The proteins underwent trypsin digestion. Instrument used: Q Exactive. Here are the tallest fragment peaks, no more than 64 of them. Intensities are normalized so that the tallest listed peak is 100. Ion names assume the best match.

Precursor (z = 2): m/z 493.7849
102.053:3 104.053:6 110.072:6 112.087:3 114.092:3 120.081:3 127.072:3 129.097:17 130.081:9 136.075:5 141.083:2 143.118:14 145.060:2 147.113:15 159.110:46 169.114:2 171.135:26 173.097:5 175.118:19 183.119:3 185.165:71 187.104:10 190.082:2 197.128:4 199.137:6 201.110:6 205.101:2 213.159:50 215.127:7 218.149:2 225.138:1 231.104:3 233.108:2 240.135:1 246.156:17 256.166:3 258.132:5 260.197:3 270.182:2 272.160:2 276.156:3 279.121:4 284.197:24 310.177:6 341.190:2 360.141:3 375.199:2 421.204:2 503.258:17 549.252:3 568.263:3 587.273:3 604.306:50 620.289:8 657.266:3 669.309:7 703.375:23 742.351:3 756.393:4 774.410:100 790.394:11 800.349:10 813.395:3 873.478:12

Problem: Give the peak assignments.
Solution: 175.12 (y1 +R) | 246.16 (y2 +A) | 375.20 (y3 +E) | 503.26 (y5 +GA) | 604.31 (y6 +T) | 703.38 (y7 +V) | 774.41 (y8 +A) | 873.48 (y9 +V) | 213.16 (b2 +IV) | 284.20 (b3 +A) | 587.27 (y6-NH3) | 756.39 (y8-H2O) | 185.17 (a2) | 270.18 (int. VAV) | 272.16 (int. AVT) | 112.09 (immonium R-NH3)

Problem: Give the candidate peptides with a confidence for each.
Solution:
- IVAVTGAEAR, 99%

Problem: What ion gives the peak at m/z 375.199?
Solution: m/z 375.199 is identified as y3, representing the last 3 residues (EAR), charge 1+.

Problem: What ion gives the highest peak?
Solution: The peak at m/z 774.410 comes from y8, that is, the last 8 residues (AVTGAEAR), charge 1+.

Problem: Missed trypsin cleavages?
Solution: No site was missed.